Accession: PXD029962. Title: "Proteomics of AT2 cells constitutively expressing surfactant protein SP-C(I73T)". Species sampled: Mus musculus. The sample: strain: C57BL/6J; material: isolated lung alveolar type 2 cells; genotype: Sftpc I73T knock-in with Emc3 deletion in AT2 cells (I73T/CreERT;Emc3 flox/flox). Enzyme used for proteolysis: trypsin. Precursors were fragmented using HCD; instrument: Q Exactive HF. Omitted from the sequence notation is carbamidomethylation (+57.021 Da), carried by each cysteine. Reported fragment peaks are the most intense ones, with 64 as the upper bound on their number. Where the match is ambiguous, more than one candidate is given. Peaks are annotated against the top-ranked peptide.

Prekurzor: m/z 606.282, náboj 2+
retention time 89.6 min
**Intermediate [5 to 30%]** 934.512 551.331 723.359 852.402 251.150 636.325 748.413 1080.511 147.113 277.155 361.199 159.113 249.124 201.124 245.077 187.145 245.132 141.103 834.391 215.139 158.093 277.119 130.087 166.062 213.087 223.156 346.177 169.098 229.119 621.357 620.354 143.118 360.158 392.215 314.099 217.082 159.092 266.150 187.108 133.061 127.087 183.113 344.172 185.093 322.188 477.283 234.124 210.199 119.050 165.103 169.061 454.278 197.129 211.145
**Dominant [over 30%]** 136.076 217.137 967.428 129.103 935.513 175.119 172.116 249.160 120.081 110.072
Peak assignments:
120.081,imm. F
158.093,y1-NH3
159.092,imm. W
175.119,y1
217.137,a2
245.132,b2
344.172,y2-NH3
360.158,b3
361.199,y2
636.325,y4
723.359,y5
834.391,y6-H2O
852.402,y6
967.428,y7
1080.511,y8
Top candidate: MLDESFQWR - 0.99
Mods: none
Elemental formula: C54H78N14O16S
Monoisotopic mass: 1210.5441 Da
Explained intensity: 34%
Cleavages seen: 7 of 8
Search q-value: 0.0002
Observed mass: 1210.549 Da
Residues whose order the peaks leave open: F6-Q7